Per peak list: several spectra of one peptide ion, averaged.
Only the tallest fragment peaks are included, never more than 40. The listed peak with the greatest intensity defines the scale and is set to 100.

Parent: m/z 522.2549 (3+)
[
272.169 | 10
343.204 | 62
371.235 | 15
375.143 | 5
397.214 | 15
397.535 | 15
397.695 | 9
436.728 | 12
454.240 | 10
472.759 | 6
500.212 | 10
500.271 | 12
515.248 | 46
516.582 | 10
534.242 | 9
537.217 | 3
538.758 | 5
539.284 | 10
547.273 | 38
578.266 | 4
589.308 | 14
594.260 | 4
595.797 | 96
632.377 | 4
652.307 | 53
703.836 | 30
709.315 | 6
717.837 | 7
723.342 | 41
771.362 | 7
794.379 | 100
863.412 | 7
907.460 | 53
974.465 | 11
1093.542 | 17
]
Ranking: {"SATDPWLAAHGDPAR": "confident, 99%"}
Elemental formula: C68H101N21O22 | Calculated monoisotopic mass: 1563.7430 Da | Intensity explained: 80% | Residues the ladder does not order: S1-A2, T3-D4, G11-D12, P13-R15
Labelled peaks:
mz,ion
343.204,y3
515.248,y5
652.307,y6
723.342,y7
794.379,y8
397.695,y8^2
907.460,y9
454.240,y9^2
1093.542,y10
547.273,y10^2
595.797,y11^2
703.836,y13^2
375.143,b4
771.362,b7
538.758,y10-NH3^2
397.214,internal PWL
500.212,internal TDPW
539.284,internal PWLAA

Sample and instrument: Sample origin: Zea mays. Fragmentation method: CID.